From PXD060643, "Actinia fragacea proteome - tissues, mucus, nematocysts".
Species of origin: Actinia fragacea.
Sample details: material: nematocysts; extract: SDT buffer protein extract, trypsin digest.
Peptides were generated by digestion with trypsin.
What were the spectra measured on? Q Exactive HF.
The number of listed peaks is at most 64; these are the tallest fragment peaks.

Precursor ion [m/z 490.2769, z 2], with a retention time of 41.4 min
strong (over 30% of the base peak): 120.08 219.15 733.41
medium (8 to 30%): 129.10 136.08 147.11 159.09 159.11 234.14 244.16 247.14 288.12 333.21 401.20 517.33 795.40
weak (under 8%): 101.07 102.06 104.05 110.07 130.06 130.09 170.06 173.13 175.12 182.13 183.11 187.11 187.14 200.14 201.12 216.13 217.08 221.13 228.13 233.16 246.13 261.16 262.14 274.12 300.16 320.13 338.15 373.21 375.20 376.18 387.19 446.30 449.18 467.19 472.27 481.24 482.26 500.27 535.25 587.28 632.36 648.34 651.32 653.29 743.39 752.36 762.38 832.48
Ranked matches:
#1 FVTDALVSK (very high)
Modifications: none | Chemical formula: C45H74N10O14 | Calculated monoisotopic mass: 978.5386 Da | Cleavages seen: 8 of 8 | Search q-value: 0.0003 | Stretches of unproven order: none
Fragment matches:
147.11 → y1
234.14 → y2
333.21 → y3
446.30 → y4
517.33 → y5
632.36 → y6
733.41 → y7
832.48 → y8
247.14 → b2
129.10 → y1-H2O
130.09 → y1-NH3
216.13 → y2-H2O
219.15 → a2
159.11 → internal-VS-CO
173.13 → internal-VT-CO
183.11 → internal-VT-H2O
187.11 → internal-VS
201.12 → internal-VT
217.08 → internal-TD
288.12 → internal-TDA
300.16 → internal-DAL
387.19 → internal-VTDA
401.20 → internal-TDAL
120.08 → imm(F)